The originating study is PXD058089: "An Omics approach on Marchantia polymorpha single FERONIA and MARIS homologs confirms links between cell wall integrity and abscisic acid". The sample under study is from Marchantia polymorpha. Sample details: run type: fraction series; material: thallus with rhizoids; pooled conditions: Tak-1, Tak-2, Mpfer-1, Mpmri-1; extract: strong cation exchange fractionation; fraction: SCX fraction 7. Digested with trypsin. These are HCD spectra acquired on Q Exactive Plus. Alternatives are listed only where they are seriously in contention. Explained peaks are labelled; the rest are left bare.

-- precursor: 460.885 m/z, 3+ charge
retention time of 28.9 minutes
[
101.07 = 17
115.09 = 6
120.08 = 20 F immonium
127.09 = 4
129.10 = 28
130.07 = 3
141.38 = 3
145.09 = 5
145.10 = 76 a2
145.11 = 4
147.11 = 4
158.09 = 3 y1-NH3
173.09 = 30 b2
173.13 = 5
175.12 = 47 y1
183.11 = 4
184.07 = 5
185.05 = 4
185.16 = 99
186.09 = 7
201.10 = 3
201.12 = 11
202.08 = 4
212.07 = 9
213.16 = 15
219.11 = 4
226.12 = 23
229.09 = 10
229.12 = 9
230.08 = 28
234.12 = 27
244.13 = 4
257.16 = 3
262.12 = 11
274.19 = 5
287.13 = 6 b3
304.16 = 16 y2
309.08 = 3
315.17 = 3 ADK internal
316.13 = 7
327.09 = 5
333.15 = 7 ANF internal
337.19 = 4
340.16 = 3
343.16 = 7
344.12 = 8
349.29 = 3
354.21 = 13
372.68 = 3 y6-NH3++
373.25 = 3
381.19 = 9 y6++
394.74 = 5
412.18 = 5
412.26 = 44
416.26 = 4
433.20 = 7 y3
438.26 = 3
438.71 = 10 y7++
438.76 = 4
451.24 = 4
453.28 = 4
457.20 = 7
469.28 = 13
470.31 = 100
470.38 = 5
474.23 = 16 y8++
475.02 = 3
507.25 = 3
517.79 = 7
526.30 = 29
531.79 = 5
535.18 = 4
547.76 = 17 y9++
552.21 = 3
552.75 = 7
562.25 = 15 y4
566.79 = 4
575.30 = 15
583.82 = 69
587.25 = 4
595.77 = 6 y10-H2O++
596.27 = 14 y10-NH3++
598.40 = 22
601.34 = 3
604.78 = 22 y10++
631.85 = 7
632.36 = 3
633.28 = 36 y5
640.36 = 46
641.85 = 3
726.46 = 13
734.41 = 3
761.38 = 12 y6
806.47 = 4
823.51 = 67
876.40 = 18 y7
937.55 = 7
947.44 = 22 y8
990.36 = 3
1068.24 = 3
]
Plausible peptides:
1. TANFADKAEEER (confident)
PTMs: none
Molecular formula: C57H89N17O23
Theoretical neutral mass: 1379.6317 Da
Intensity explained: 30%
Bond coverage: 10 of 11
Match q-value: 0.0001
Observed mass: 1379.633 Da
Residues whose order the peaks leave open: T1-A2
Probable co-eluting peptide: VLDNNPQKPVVR [z=3] - 213.16 b2; 274.19 y2; 373.25 y3; 470.31 y4; 598.40 y5; 726.46 y6; 823.51 y7; 937.55 y8